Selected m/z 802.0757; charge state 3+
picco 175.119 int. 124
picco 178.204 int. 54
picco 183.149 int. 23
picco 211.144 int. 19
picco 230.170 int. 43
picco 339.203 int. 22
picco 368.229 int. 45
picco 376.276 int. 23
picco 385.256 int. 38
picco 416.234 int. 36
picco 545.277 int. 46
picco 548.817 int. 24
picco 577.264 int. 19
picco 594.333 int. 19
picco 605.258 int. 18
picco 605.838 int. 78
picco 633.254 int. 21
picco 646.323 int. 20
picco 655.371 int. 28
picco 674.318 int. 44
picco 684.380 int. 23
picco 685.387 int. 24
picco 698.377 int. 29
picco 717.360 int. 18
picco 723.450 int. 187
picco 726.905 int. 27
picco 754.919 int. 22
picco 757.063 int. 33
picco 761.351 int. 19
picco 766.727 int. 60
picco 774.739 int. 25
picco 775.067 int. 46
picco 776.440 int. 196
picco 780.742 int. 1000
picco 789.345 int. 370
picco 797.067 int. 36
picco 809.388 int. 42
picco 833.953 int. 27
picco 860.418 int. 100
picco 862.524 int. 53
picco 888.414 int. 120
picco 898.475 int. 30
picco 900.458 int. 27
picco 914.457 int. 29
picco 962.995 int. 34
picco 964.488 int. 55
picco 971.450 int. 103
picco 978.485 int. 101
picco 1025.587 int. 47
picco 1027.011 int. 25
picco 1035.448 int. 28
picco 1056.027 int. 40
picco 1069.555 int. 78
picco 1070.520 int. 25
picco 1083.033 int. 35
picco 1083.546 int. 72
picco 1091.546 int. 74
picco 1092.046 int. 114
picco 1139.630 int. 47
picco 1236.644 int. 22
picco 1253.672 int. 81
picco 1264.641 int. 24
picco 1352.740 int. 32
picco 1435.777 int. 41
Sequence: [TMT6plex]-GEEEDVM[Oxidation]VNNYRPLQPLR
Certainty: near certain
Modifications: a TMT 6/10/11-plex tag on the N-terminus and oxidation on M7
Molecular formula: C100[13C]4H167N28[15N]O34S
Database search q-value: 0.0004
Protein: Carbonic anhydrase 5A, mitochondrial (Ca5a, P23589)
Residues: 265-282
Organism: Mus musculus
Observed mass: 2403.205 Da
Order taken from the database: G1-E2, V8-R12, P13-Q15, P16-L17
Peak annotations:
| m/z | ion |
|---|---|
| 780.742 | p-64^3 |
| 789.345 | b5 |
| 723.450 | y6 |
| 175.119 | y1 |
| 888.414 | b6 |
| 971.450 | b7-64 |
| 860.418 | a6 |
| 1253.672 | y10-17 |
| 862.524 | y7-17 |
| 1025.587 | y8-17 |
| 1139.630 | y9-17 |
| 545.277 | b3 |
| 368.229 | y3-17 |
| 674.318 | b4 |
| 230.170 | intact tag |
| 385.256 | y3 |
| 416.234 | b2 |
| 1352.740 | y11-17 |
| 1035.448 | b7 |
| 1070.520 | b8-64 |
| 685.387 | y11^2 |
| 339.203 | int(PLQ) |
| 646.323 | a4 |
| 761.351 | a5 |

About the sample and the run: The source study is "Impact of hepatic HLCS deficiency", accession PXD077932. Material from Mus musculus was analysed. Sample details: run type: fraction series; material: liver; genotype: Hlcs floxed; time: 24 h fasted; tmt mix: eGFP-injected control and iCre-injected Hlcs liver knockout; fraction: 20. Protease: trypsin. The spectra come from Orbitrap Fusion Lumos, and fragmentation was by HCD.